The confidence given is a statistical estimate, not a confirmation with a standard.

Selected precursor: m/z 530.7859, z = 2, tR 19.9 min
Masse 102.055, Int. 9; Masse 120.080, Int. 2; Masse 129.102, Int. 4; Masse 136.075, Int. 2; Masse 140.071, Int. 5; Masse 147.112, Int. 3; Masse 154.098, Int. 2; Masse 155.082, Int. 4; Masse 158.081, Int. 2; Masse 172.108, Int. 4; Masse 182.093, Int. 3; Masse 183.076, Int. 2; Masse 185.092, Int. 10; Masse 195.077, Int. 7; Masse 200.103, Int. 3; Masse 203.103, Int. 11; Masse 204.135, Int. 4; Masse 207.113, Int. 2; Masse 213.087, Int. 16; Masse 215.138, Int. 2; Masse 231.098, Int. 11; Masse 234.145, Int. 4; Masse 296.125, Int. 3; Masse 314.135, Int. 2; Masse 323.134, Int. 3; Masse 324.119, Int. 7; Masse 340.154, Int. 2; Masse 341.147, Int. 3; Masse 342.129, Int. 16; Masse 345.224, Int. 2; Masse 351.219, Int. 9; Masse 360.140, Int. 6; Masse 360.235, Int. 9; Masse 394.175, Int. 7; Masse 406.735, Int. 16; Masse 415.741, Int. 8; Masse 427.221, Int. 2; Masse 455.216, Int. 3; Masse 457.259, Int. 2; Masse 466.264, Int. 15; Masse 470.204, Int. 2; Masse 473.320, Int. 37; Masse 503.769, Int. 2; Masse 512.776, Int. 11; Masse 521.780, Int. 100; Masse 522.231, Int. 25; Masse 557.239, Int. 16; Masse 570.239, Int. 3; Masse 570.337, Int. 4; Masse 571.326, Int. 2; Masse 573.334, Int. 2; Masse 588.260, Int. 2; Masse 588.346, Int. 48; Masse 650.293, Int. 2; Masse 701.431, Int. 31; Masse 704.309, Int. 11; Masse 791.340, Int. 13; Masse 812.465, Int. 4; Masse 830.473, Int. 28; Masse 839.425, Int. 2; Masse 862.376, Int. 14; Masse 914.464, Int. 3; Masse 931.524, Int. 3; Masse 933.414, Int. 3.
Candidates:
* ETELDIRGK [firm]
Modifications: none
Elemental formula: C44H77N13O17
Cleavages seen: 8 of 8
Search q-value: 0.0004
Observed mass: 1059.557 Da
Labelled peaks:
Masse 102.055, Int. 9 <a1>; Masse 120.080, Int. 2 <unknown>; Masse 129.102, Int. 4 <y1-H2O>; Masse 136.075, Int. 2 <unknown>; Masse 140.071, Int. 5 <unknown>; Masse 147.112, Int. 3 <y1>; Masse 154.098, Int. 2 <unknown>; Masse 155.082, Int. 4 <unknown>; Masse 158.081, Int. 2 <unknown>; Masse 172.108, Int. 4 <unknown>; Masse 182.093, Int. 3 <unknown>; Masse 183.076, Int. 2 <unknown>; Masse 185.092, Int. 10 <unknown>; Masse 195.077, Int. 7 <unknown>; Masse 200.103, Int. 3 <unknown>; Masse 203.103, Int. 11 <a2>; Masse 204.135, Int. 4 <y2>; Masse 207.113, Int. 2 <unknown>; Masse 213.087, Int. 16 <b2-H2O>; Masse 215.138, Int. 2 <unknown>; Masse 231.098, Int. 11 <b2>; Masse 234.145, Int. 4 <unknown>; Masse 296.125, Int. 3 <unknown>; Masse 314.135, Int. 2 <unknown>; Masse 323.134, Int. 3 <unknown>; Masse 324.119, Int. 7 <unknown>; Masse 340.154, Int. 2 <unknown>; Masse 341.147, Int. 3 <unknown>; Masse 342.129, Int. 16 <b3-H2O>; Masse 345.224, Int. 2 <unknown>; Masse 351.219, Int. 9 <y6++>; Masse 360.140, Int. 6 <b3>; Masse 360.235, Int. 9 <y3>; Masse 394.175, Int. 7 <unknown>; Masse 406.735, Int. 16 <y7-H2O++>; Masse 415.741, Int. 8 <y7++>; Masse 427.221, Int. 2 <unknown>; Masse 455.216, Int. 3 <b4-H2O>; Masse 457.259, Int. 2 <y8-H2O++>; Masse 466.264, Int. 15 <y8++>; Masse 470.204, Int. 2 <unknown>; Masse 473.320, Int. 37 <y4>; Masse 503.769, Int. 2 <unknown>; Masse 512.776, Int. 11 <unknown>; Masse 521.780, Int. 100 <prec-H2O++>; Masse 522.231, Int. 25 <unknown>; Masse 557.239, Int. 16 <unknown>; Masse 570.239, Int. 3 <b5-H2O>; Masse 570.337, Int. 4 <y5-H2O>; Masse 571.326, Int. 2 <y5-NH3>; Masse 573.334, Int. 2 <unknown>; Masse 588.260, Int. 2 <unknown>; Masse 588.346, Int. 48 <y5>; Masse 650.293, Int. 2 <unknown>; Masse 701.431, Int. 31 <y6>; Masse 704.309, Int. 11 <unknown>; Masse 791.340, Int. 13 <unknown>; Masse 812.465, Int. 4 <y7-H2O>; Masse 830.473, Int. 28 <y7>; Masse 839.425, Int. 2 <b7-H2O>; Masse 862.376, Int. 14 <unknown>; Masse 914.464, Int. 3 <b8>; Masse 931.524, Int. 3 <y8>; Masse 933.414, Int. 3 <unknown>.

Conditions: Conditions of this sample: run type: standard; material: synthetic tryptic peptide pool. Spectra from Orbitrap Fusion ETD, fragmentation method HCD. Sample: chemically synthesised peptides.